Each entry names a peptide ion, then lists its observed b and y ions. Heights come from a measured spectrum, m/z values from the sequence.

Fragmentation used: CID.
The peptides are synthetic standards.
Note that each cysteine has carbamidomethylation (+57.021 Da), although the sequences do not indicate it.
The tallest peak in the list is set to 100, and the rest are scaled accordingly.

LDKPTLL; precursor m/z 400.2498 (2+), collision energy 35
132.10  29 (y1+)
227.64  5 (b4++)
229.12  30 (b2+)
245.19  8 (y2+)
334.70  19 (b6++)
343.71  14 (y6++)
357.21  10 (b3+)
443.29  14 (y4+)
454.27  4 (b4+)
555.31  10 (b5+)
571.38  75 (y5+)
668.40  100 (b6+)
686.41  43 (y6+)

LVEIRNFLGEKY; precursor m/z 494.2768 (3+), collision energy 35
213.16  6 (b2+)
436.75  3 (b7++)
513.77  2 (y8++)
570.31  4 (y9++)
609.32  3 (y5+)
634.84  100 (y10++)
684.37  7 (y11++)

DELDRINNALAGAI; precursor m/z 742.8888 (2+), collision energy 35
245.08  1 (b2+)
260.16  3 (y3+)
331.20  5 (y4+)
428.71  2 (b7++)
444.28  5 (y5+)
485.73  1 (b8++)
515.32  3 (y6+)
521.25  2 (b9++)
564.31  5 (y11++)
577.79  3 (b10++)
613.31  17 (b11++)
620.85  39 (y12++)
629.36  12 (y7+)
641.82  30 (b12++)
677.34  100 (b13++)
856.49  6 (y9+)
970.46  5 (b8+)
1012.59  2 (y10+)
1041.50  9 (b9+)
1127.62  2 (y11+)
1154.58  21 (b10+)
1225.62  17 (b11+)
1240.70  7 (y12+)
1282.64  2 (b12+)
1353.68  1 (b13+)

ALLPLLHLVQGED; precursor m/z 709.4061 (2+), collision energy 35
298.21  9 (b3+)
320.11  9 (y3+)
395.27  2 (b4+)
448.17  23 (y4+)
508.35  2 (b5+)
547.24  5 (y5+)
549.86  11 (b10++)
560.80  21 (y10++)
578.37  14 (b11++)
617.35  18 (y11++)
621.43  11 (b6+)
642.89  100 (b12++)
660.32  5 (y6+)
673.89  8 (y12++)
758.49  2 (b7+)
797.38  5 (y7+)
871.58  7 (b8+)
910.46  2 (y8+)
970.64  60 (b9+)
1023.55  2 (y9+)
1098.70  46 (b10+)
1120.60  33 (y10+)
1155.72  6 (b11+)
1233.68  2 (y11+)

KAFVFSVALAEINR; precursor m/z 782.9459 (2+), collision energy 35
289.16  3 (y2+)
347.21  5 (b3+)
393.73  2 (y7++)
402.25  15 (y3+)
446.28  20 (b4+)
482.29  1 (b9++)
486.78  1 (y9++)
531.29  31 (y4+)
593.34  23 (b5+)
602.33  47 (y5+)
609.85  1 (y11++)
638.87  2 (b12++)
680.38  14 (b6+)
683.38  1 (y12++)
695.89  4 (b13++)
715.41  45 (y6+)
718.90  6 (y13++)
786.45  6 (y7+)
850.48  24 (b8+)
885.52  31 (y8+)
963.57  26 (b9+)
972.55  82 (y9+)
1034.60  16 (b10+)
1119.62  100 (y10+)
1163.65  10 (b11+)
1218.68  30 (y11+)
1276.73  6 (b12+)
1365.75  21 (y12+)
1390.77  4 (b13+)
1436.79  18 (y13+)

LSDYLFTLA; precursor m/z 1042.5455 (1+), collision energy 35
451.26  2 (y4+)
479.21  2 (b4+)
564.34  3 (y5+)
592.30  6 (b5+)
727.40  3 (y6+)
739.37  15 (b6+)
840.41  26 (b7+)
953.50  100 (b8+)

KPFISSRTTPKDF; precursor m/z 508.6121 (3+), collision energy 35
166.09  3 (y1+)
226.15  4 (b2+)
281.11  6 (y2+)
354.68  1 (y6++)
409.21  2 (y3+)
459.26  10 (b8++)
476.25  41 (y8++)
486.31  5 (b4+)
519.76  3 (y9++)
558.31  9 (b10++)
576.31  6 (y10++)
607.31  2 (y5+)
622.36  25 (b11++)
649.84  20 (y11++)
679.88  16 (b12++)
698.37  100 (y12++)
1018.57  1 (b9+)
1038.52  2 (y9+)

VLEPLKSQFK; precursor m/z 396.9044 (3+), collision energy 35
213.16  18 (b2+)
342.20  3 (b3+)
424.26  23 (y7++)
488.78  95 (y8++)
509.27  2 (y4+)
545.32  100 (y9++)
847.50  1 (y7+)